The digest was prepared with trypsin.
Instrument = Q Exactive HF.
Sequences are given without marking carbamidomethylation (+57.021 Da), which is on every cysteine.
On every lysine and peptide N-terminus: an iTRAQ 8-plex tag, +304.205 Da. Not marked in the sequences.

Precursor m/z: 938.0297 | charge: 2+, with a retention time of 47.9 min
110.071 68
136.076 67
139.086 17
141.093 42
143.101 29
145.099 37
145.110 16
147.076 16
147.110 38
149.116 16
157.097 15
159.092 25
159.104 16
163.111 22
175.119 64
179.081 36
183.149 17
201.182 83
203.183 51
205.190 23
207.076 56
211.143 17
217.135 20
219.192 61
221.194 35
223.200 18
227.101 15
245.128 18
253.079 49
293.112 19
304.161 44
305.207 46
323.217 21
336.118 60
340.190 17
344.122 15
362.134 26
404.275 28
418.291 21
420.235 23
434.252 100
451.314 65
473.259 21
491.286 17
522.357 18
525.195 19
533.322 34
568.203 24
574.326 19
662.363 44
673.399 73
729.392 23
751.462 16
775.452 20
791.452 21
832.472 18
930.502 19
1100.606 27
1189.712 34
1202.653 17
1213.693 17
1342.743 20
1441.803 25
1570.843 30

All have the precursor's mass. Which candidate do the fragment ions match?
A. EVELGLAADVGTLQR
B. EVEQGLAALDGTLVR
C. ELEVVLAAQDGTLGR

Candidate A, EVELGLAADVGTLQR. Ion matches (b and y): 14 for A, 7 for B and 5 for C.

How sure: 0.99
Assignments:
  434.252 b1
  673.399 y6
  175.119 y1
  662.363 b3
  533.322 b2
  1100.606 y11
  1441.803 y14
  775.452 b4
  1342.743 y13
  574.326 y5
  930.502 y9
  832.472 b5
  1202.653 b9
  1213.693 y12